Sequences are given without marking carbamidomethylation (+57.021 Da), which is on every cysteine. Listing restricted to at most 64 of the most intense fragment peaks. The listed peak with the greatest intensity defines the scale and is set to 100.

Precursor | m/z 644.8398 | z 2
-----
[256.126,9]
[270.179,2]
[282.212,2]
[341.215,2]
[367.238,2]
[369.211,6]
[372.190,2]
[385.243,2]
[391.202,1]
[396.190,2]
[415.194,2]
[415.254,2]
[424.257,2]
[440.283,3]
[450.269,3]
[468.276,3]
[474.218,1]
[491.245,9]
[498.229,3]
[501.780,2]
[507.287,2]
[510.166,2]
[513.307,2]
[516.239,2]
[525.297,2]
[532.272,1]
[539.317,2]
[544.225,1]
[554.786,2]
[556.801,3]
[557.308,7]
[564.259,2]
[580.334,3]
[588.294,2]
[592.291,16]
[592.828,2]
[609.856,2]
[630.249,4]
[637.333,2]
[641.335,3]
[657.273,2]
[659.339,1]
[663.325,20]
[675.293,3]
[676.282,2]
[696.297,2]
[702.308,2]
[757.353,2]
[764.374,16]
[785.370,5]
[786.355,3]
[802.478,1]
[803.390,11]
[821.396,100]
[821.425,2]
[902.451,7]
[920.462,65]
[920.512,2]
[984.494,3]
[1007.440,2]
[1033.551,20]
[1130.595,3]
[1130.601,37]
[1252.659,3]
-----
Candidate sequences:
1) SAPLVGTATTQDK	99%
Modified residues: none
Monoisotopic mass: 1287.6670 Da
Intensity explained: 78%
Bonds covered: 8 of 12
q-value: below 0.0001
Source protein: Fibronectin (LOC113044581, A0A6P6JL50)
Precursor neutral mass: 1287.665 Da
Residues whose order the peaks leave open: S1-A2, T10-K13
Peak labels:
256.126  b3
270.179  int LVG
341.215  a4
369.211  b4
372.190  y3-H2O
440.283  a5
450.269  b5-H2O
468.276  b5
474.218  y4-NH3
491.245  y4
507.287  b6-H2O
525.297  b6
539.317  int PLVGTA
556.801  y11-H2O^2
592.291  y5
663.325  y6
764.374  y7
803.390  y8-H2O
821.396  y8
902.451  y9-H2O
920.462  y9
1033.551  y10
1130.601  y11

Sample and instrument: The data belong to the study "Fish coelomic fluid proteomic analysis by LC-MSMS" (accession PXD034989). The enzyme used for digestion was trypsin. MS instrument: timsTOF Pro.